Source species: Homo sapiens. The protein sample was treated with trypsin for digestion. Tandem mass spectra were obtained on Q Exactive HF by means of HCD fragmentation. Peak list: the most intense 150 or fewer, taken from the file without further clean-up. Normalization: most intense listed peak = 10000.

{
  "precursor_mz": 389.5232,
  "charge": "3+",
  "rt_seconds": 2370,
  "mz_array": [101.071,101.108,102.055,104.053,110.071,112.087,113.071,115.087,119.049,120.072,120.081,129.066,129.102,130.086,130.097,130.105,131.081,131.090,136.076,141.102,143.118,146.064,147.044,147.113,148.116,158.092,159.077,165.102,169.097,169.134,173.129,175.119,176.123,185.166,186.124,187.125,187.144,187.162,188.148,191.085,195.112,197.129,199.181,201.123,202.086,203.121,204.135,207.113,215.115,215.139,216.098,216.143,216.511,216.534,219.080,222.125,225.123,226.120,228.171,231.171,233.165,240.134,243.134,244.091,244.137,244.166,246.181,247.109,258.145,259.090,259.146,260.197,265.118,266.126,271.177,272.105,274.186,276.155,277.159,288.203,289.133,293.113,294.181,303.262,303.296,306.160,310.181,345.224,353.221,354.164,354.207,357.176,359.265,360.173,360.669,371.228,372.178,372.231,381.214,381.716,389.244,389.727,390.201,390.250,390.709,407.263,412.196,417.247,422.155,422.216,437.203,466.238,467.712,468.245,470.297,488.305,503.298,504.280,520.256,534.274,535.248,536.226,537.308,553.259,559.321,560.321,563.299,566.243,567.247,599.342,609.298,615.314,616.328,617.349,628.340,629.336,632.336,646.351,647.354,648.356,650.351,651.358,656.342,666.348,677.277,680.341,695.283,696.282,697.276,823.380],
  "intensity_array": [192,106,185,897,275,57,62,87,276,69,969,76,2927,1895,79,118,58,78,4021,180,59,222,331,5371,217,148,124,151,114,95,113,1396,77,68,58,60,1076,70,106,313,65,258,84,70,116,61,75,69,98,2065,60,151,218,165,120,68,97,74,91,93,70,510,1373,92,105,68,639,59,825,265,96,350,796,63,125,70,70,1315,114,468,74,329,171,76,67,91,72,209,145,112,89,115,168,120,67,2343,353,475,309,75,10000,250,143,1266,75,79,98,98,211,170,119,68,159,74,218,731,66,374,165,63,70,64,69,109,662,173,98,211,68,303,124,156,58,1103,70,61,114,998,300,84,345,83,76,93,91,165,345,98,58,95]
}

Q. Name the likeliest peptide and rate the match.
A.
  TLEKEEMMR: 99%

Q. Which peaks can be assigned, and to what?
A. {"215.139": "b2", "175.119": "y1", "187.144": "a2", "104.053": "imm. M", "695.283": "y5", "197.129": "b2-H2O", "566.243": "y4", "102.055": "imm. E", "467.712": "y7-H2O^2", "216.143": "b2 iso1", "158.092": "y1-NH3", "437.203": "y3", "188.148": "a2 iso1", "101.108": "imm. K", "696.282": "y5 iso1", "412.196": "y6^2", "823.380": "y6", "306.160": "y2", "677.277": "y5-H2O", "176.123": "y1 iso1", "289.133": "y2-NH3", "567.247": "y4 iso1", "112.087": "imm. R-NH3"}

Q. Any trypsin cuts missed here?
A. The number of missed sites is 1: after K4.

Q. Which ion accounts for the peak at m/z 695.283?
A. Identity of m/z 695.283: y5 - the last 5 residues (EEMMR), charge 1+.

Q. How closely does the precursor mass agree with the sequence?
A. The deviation from the calculated m/z of 389.5230 is +0.5 ppm.